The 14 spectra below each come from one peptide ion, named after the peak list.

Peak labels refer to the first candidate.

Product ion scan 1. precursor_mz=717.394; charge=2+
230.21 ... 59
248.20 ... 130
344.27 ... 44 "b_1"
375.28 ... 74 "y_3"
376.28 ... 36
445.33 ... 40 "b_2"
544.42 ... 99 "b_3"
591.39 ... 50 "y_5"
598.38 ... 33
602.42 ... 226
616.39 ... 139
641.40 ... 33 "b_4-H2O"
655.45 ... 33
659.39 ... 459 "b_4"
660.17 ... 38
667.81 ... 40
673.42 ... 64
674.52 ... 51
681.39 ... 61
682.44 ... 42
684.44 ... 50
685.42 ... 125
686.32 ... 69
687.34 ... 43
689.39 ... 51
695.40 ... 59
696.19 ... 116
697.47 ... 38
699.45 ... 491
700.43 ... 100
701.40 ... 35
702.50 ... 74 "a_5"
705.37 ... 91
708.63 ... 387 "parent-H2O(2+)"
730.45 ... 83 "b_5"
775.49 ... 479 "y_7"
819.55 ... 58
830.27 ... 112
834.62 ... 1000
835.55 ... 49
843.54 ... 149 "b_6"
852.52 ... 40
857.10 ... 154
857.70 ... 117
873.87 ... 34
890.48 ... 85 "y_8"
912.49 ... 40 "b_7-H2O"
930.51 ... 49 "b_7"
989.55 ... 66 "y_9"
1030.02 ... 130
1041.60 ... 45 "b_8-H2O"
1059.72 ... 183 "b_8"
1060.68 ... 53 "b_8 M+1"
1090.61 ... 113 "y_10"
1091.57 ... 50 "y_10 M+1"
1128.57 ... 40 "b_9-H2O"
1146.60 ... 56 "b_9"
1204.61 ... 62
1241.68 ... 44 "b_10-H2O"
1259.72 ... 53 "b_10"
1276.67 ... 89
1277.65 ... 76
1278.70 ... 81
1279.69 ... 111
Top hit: (tmt)-NTVDAISESLR (secure, 99%)

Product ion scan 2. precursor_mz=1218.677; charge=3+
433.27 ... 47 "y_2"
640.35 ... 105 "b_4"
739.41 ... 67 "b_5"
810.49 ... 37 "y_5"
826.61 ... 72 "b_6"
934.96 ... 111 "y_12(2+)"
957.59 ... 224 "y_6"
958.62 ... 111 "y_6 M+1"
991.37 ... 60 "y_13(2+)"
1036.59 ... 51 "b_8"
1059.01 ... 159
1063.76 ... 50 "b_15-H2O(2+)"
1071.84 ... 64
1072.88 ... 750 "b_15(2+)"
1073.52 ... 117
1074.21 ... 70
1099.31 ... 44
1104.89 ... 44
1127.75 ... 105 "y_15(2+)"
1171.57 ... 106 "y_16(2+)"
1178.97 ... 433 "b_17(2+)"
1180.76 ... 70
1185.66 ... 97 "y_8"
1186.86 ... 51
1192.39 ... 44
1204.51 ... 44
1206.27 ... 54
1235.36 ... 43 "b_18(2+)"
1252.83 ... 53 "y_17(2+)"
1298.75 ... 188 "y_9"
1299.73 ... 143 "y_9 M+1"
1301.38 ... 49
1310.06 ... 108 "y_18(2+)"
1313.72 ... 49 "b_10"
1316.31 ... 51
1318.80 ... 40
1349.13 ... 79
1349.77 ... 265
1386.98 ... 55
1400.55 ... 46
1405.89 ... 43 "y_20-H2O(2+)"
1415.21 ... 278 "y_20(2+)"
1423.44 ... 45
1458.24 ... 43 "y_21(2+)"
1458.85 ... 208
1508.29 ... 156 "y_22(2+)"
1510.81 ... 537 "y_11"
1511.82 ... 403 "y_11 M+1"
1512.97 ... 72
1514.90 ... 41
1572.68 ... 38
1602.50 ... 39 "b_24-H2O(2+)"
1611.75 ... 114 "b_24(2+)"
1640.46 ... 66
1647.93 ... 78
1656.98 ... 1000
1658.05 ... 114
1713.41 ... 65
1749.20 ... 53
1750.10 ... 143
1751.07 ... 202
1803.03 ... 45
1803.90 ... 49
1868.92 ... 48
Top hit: (tmt)-LPAEVSPINYSLC(cam)LK(tmt)PDLLDFTFEGK(tmt) (secure, 99%)

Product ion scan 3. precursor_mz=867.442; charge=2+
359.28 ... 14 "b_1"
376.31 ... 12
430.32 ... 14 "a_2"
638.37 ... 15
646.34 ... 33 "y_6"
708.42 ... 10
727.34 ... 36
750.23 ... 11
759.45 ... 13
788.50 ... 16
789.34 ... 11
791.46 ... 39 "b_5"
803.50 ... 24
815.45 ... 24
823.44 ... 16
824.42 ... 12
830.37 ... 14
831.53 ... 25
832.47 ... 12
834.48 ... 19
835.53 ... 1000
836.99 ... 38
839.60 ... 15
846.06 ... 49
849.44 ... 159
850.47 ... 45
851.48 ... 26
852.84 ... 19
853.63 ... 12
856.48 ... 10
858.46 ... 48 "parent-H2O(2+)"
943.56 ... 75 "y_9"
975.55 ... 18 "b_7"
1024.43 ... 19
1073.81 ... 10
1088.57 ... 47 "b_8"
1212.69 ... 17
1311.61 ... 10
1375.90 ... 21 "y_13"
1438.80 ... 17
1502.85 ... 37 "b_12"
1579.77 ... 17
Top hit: (tmt)-EVM(ox)ADLALPMADGR (probable, 90%)

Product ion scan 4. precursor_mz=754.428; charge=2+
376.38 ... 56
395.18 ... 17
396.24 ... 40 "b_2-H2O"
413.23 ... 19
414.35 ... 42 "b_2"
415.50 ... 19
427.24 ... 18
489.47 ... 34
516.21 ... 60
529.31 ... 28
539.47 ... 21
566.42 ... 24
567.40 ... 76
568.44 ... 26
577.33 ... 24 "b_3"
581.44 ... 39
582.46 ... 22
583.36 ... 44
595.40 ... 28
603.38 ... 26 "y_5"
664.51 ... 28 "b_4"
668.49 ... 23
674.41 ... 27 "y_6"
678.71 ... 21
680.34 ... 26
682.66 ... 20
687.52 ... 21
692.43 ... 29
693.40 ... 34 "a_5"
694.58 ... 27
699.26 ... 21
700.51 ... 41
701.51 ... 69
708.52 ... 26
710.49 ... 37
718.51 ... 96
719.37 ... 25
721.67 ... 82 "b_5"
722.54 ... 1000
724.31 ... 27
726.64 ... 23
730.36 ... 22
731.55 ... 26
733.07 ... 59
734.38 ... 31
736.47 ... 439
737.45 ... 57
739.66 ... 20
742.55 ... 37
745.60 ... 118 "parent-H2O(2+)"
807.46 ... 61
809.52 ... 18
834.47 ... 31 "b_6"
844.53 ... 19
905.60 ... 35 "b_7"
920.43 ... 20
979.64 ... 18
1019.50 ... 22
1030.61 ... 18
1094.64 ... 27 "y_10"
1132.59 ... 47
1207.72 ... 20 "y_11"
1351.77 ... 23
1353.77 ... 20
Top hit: (tmt)-ALYSGIAPAM(ox)LR (probable, 90%)

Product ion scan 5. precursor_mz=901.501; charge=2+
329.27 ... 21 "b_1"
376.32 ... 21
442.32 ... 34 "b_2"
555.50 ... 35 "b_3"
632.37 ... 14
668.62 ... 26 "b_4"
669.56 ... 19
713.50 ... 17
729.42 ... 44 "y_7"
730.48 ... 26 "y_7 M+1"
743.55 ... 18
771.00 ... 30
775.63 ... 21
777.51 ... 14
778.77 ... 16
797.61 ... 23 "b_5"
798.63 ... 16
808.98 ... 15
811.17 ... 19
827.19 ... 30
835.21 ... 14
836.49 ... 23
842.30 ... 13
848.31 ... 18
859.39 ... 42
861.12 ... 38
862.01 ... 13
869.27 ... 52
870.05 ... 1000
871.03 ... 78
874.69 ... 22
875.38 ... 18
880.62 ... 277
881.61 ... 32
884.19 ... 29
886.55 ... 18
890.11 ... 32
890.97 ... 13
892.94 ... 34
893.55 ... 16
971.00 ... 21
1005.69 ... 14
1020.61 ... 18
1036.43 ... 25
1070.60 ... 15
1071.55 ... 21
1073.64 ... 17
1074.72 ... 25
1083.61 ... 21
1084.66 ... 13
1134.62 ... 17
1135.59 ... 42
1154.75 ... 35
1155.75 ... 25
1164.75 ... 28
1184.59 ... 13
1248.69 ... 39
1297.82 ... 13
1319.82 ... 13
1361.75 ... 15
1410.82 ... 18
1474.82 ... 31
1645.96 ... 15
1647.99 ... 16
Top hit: (tmt)-VILIEM(ox)EPLGEASR (probable, 90%)

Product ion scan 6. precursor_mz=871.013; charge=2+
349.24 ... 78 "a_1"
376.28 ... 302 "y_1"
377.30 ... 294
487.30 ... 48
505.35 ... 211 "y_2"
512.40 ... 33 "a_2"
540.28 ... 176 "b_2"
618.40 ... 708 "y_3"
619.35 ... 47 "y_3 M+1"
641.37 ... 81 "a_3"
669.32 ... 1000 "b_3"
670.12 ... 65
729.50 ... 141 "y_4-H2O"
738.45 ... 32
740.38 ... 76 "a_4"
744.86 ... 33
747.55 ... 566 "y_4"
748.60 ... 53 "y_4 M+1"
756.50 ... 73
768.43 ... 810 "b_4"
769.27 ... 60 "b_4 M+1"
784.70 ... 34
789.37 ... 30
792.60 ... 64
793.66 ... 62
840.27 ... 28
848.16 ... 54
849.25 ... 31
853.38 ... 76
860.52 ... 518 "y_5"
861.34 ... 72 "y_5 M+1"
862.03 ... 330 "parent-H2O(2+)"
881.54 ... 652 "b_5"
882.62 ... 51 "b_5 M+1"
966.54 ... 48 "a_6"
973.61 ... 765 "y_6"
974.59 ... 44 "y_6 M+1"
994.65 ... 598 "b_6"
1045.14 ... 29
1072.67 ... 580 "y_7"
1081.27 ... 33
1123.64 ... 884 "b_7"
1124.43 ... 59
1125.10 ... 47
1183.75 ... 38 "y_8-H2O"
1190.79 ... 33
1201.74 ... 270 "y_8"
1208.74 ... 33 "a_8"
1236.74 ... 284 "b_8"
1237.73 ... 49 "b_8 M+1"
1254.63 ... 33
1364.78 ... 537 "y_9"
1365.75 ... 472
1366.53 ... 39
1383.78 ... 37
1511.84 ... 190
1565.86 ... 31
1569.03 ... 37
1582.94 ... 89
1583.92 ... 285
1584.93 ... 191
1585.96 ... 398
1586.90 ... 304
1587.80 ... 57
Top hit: (tmt)-FYEVLLELEK(tmt) (secure, 99%)

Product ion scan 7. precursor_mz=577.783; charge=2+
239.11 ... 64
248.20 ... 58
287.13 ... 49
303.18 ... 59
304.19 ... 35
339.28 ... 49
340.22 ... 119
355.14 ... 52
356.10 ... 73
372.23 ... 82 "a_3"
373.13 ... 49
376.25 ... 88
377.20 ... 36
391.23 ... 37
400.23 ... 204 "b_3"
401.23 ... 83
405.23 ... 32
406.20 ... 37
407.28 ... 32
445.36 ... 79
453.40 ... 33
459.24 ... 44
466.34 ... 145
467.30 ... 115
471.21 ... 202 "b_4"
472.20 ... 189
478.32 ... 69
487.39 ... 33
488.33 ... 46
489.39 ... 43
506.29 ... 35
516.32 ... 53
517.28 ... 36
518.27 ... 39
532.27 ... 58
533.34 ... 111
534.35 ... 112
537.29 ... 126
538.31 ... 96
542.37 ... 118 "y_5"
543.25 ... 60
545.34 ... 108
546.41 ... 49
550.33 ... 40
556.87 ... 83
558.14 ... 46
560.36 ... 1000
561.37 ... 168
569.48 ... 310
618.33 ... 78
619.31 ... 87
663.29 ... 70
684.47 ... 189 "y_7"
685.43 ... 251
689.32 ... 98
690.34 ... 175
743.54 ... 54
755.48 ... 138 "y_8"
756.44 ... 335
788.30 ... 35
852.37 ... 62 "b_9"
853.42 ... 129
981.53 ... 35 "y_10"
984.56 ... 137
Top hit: (ac)-MEPAAAAPAQR (secure, 98%)

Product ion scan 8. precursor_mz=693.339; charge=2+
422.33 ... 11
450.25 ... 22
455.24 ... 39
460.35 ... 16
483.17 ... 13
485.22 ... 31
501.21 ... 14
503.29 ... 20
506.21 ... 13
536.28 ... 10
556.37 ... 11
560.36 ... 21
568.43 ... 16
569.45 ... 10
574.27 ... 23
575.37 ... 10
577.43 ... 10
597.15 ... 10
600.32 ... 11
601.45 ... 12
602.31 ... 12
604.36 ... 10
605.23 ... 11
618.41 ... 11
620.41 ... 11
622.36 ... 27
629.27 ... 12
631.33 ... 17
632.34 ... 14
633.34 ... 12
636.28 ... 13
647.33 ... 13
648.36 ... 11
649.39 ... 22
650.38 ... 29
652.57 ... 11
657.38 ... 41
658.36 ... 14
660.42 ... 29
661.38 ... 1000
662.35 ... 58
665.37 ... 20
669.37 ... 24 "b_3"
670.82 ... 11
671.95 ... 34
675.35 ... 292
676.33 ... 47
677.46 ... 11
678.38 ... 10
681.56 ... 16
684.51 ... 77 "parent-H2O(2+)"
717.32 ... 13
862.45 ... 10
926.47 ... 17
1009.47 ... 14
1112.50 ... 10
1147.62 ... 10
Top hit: (tmt)-M(ox)YEQEWVR (probable, 90%)

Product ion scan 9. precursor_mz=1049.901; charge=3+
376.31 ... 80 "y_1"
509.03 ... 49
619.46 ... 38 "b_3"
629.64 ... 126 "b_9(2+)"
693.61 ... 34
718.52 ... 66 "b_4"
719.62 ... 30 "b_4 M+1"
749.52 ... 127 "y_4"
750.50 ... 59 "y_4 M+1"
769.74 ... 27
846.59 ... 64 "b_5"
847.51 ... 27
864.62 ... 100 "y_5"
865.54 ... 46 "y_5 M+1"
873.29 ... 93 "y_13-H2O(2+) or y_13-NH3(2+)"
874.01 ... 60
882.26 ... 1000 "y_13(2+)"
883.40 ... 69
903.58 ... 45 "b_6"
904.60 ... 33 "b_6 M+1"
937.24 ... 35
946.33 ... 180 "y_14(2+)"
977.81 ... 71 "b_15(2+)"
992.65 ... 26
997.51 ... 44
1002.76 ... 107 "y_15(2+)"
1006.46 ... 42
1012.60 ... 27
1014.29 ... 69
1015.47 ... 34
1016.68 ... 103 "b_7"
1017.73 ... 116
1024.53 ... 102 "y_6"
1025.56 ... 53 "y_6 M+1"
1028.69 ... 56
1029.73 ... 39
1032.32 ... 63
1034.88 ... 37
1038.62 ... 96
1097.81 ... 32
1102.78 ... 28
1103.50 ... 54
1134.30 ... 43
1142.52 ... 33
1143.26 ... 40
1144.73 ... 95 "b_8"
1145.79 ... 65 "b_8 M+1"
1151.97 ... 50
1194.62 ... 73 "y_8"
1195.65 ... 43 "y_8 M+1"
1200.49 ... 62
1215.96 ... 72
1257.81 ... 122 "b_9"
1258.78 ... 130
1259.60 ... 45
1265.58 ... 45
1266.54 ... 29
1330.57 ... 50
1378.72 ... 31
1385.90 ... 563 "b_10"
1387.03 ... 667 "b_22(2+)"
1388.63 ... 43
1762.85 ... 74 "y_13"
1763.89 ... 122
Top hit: (tmt)-IYIVQGLQLQPQDNNGLC(cam)DPYIK(tmt) (secure, 99%)

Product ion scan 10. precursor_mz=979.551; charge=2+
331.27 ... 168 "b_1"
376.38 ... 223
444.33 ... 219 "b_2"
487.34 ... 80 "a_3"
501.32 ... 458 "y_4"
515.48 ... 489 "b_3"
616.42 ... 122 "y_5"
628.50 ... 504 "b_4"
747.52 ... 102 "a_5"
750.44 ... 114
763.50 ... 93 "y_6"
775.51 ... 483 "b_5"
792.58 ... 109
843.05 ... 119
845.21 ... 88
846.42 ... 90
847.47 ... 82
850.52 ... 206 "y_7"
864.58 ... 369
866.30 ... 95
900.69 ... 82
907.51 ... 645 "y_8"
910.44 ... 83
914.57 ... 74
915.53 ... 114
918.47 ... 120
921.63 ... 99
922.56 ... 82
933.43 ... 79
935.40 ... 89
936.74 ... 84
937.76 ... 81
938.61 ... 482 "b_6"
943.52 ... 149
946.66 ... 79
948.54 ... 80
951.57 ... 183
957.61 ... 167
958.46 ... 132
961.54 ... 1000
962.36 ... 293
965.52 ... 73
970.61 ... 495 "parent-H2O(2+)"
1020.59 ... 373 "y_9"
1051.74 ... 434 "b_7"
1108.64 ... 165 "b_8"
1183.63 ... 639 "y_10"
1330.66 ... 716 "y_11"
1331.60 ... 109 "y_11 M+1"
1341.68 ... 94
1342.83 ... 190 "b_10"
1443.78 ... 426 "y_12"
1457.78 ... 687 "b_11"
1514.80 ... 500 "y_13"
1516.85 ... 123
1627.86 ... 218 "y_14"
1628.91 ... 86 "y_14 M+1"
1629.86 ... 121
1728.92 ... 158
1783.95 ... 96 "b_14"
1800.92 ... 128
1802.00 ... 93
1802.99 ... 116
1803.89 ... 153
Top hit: (tmt)-TIALFYLGSFDNIVR (secure, 99%)

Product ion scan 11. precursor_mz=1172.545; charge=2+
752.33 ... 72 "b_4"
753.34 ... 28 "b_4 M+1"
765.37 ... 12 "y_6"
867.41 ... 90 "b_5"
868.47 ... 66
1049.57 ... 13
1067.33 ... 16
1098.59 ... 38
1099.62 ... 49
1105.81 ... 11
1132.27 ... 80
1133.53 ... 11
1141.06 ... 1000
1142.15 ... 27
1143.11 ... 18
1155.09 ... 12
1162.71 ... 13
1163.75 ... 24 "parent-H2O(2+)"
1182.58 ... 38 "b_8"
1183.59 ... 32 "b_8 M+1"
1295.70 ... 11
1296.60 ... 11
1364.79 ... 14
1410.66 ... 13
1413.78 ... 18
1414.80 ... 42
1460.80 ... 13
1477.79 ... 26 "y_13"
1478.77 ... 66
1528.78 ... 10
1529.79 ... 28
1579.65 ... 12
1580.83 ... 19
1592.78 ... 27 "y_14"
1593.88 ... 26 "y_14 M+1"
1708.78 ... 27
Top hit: (tmt)-DEYDDLSDLNAVQM(ox)ESVR (probable, 90%)

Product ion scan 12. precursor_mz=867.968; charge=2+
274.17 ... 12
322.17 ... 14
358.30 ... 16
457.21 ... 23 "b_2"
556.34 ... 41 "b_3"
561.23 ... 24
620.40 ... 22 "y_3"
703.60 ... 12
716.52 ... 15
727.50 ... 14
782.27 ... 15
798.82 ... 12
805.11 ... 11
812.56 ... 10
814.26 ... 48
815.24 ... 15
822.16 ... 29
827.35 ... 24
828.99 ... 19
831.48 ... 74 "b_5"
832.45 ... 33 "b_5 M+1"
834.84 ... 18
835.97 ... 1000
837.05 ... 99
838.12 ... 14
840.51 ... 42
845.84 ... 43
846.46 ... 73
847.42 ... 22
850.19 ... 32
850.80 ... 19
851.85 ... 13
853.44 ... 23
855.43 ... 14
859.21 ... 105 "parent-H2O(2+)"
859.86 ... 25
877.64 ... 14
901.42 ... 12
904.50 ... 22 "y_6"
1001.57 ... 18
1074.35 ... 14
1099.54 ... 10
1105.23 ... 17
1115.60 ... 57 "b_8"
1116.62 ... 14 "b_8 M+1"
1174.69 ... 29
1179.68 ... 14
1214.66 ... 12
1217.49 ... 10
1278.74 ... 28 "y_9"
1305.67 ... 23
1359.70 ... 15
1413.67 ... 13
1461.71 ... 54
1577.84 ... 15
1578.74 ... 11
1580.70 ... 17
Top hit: (tmt)-QVVC(cam)DLGNPM(ox)K(tmt) (secure, 99%)

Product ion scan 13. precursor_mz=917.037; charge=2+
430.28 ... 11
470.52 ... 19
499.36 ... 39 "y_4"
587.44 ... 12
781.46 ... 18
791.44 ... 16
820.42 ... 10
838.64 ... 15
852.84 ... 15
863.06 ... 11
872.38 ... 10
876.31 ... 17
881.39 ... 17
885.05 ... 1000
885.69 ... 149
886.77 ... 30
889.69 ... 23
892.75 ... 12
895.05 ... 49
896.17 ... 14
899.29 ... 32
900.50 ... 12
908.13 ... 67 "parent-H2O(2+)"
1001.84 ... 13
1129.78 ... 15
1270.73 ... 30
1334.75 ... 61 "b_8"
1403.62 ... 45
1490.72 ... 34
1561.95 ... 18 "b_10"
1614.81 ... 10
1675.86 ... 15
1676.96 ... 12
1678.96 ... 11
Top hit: (tmt)-K(tmt)TTVLAM(ox)DQVPR (probable, 90%)

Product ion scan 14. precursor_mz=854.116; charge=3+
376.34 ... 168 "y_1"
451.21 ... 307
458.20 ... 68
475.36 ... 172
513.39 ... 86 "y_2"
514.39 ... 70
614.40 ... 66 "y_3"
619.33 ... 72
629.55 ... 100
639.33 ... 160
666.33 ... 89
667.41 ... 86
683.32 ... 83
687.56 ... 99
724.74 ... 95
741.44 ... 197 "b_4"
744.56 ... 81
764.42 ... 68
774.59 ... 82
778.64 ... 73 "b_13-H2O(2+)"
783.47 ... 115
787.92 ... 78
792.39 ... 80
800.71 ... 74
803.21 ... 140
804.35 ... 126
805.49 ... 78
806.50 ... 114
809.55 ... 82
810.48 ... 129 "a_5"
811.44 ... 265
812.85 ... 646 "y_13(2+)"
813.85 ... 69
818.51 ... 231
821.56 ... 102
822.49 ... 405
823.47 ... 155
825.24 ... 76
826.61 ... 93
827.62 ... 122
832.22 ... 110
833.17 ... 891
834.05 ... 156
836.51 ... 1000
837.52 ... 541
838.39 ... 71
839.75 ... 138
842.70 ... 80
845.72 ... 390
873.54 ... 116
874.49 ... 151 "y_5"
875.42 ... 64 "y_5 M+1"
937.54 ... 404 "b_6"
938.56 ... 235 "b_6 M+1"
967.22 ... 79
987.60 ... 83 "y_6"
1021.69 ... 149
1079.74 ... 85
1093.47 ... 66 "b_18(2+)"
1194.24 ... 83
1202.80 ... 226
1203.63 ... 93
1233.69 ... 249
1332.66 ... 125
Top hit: (tmt)-YNSM(ox)PVPGPNGTILMETHK(tmt) (secure, 99%)

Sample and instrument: Sample from Mus musculus. Conditions of this sample: strain: NIH3T3; material: cell lysate; extract: biotinylated 20(S)-hydroxycholesterol probe pulldown; method: TMT6plex labelling, real-time search. The digest was prepared with trypsin. Ions fragmented via CID. MS2 resolution: low (0.5 m/z tolerance).